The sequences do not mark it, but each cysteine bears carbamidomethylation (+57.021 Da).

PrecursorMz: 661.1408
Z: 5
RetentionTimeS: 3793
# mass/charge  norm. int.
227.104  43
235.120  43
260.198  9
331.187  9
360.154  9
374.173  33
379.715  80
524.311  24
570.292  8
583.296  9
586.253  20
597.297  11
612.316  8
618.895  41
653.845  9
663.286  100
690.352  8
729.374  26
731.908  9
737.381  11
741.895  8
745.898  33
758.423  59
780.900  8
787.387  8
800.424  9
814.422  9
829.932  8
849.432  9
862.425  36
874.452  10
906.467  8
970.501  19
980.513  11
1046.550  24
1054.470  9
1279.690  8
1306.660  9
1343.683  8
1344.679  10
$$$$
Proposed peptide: ALTAGQNRPHPPHIPSHFPEFPDPHTYIK
ID confidence: 0.90
Backbone bonds with an ion: 9 of 28
Taxon: Homo sapiens
Order not shown by the fragments: A1-H10, P11-I14, P15-H17, P19-F21, P22-D23, T26-Y27, I28-K29
Peak assignments: 260.198 [y2] | 524.311 [y4] | 331.187 [y5^2] | 758.423 [y6] | 379.715 [y6^2] | 970.501 [y8] | 1343.683 [y11] | 1046.550 [b10] | 745.898 [b14^2] | 906.467 [b17^2] | 612.316 [b12-17^2] | 737.381 [b14-17^2] | 360.154 [int FPD] | 374.173 [int FPE] | 586.253 [int PEFPD] | 1344.679 [y11+i]

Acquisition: The sample analysed here came from Homo sapiens. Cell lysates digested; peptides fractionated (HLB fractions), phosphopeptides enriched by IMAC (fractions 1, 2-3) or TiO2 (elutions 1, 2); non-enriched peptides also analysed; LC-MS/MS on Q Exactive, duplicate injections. Sample details: material: cultured colon cancer cells; method: Q Exactive LC-MS/MS. Digestion enzyme: trypsin. Note that fragmentation was by HCD.